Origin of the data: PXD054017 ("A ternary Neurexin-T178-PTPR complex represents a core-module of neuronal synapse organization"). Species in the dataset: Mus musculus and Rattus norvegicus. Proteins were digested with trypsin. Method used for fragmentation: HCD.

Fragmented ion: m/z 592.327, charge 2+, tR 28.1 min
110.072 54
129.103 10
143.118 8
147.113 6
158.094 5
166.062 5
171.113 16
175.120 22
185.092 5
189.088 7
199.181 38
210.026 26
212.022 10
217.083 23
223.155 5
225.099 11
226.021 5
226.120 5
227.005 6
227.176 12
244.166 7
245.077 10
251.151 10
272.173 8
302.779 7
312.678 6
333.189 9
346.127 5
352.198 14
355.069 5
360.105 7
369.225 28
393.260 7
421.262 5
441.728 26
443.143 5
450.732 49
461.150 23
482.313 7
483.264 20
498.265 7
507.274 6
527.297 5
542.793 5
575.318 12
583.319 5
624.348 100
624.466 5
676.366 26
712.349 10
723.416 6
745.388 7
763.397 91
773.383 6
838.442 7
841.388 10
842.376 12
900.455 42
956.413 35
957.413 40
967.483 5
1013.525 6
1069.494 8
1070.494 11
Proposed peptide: VAIHSTLESAR (99%)
Mods: none
Elemental formula: C50H86N16O17
Theoretical neutral mass: 1182.6357 Da
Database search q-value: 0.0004
Measured neutral mass: 1182.639 Da
Assignments:
y1: 175.120
y3: 333.189
y5: 575.318
y6: 676.366
y7: 763.397
y8: 900.455
y8++: 450.732
y9++: 507.274
y10++: 542.793
b2: 171.113
y1-NH3: 158.094
y7-H2O: 745.388
y8-H2O++: 441.728
y9-H2O++: 498.265
a2: 143.118
precursor-H2O++: 583.319
Imm-H: 110.072
Further peaks fit a co-eluting peptide: TDEDVPSAPPR (2+, m/z 592.29): b2 217.083, y2 272.173, b3 346.127, y3 369.225, b4 461.150, y5 527.297, y6 624.348, y7 723.416, y8 838.442, y9 967.483